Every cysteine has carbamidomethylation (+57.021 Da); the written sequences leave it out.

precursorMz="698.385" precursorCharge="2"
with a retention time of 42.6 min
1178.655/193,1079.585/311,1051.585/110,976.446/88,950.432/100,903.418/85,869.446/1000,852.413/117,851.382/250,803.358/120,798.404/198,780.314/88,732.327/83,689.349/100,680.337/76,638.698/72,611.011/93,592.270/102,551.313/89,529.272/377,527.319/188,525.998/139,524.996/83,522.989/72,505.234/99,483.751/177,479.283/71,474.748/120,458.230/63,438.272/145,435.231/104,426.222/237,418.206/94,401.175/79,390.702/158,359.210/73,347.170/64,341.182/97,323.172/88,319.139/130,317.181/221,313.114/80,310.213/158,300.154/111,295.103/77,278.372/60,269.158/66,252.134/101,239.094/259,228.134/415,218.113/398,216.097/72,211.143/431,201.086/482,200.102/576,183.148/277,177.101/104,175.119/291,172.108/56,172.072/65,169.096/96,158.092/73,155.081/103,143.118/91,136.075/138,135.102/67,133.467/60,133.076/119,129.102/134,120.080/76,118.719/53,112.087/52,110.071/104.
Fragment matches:
  218.113 y(2) +QA
  317.181 y(3) +V
  527.319 y(5) +PI
  458.230 b(5)
  529.272 b(6) +A
  798.404 b(9) +PAT
  869.446 b(10) +A
  435.231 b(10) 2+
  483.751 b(11) 2+ +P
  1079.585 b(12) +I
  1178.655 b(13) +V
  200.102 y(2)-H2O
  201.086 y(2)-NH3
  300.154 y(3)-NH3
  680.337 b(8)-NH3
  390.702 b(9)-H2O 2+
  852.413 b(10)-NH3
  426.222 b(10)-H2O 2+
  474.748 b(11)-H2O 2+
  1051.585 a(12)
  216.097 int(GSA)
  310.213 int(PIV)
  341.182 int(APAT)
  438.272 int(PIVQ)
Likeliest peptide: KNGSAAPATAPIVQA (confidence 99%)
Modified residues: none
Elemental formula: C60H102N18O20
Monoisotopic mass: 1394.7518 Da
Share of listed intensity explained: 50%
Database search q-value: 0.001
Residues the ladder does not order: K1-A5, P7-T9, Q14-A15

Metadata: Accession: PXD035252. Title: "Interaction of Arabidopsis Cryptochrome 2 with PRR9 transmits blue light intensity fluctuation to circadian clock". Sample from Arabidopsis thaliana. Two-week-old PRR9:PRR9-GFP seedlings, 5 h blue light; GFP-Trap immunoprecipitation, on-bead trypsin digestion; 20 cm EASY-Spray C18 nanoLC, 75 min gradient; Orbitrap Fusion Lumos DDA with HCD; Proteome Discoverer 2.4 with phosphorylation as variable modification. Experimental condition: genotype: PRR9:PRR9-GFP transgenic; material: seedlings; treatment: blue light 40 µmol m-2 s-1; time: 5 h blue light from ZT0 (ZT5); medium: MS medium with 3% sucrose; extract: GFP-Trap immunoprecipitation of PRR9-GFP, on-bead trypsin digest. Digestion enzyme: trypsin. The measurements used Orbitrap Fusion Lumos as the mass spectrometer and HCD for fragmentation.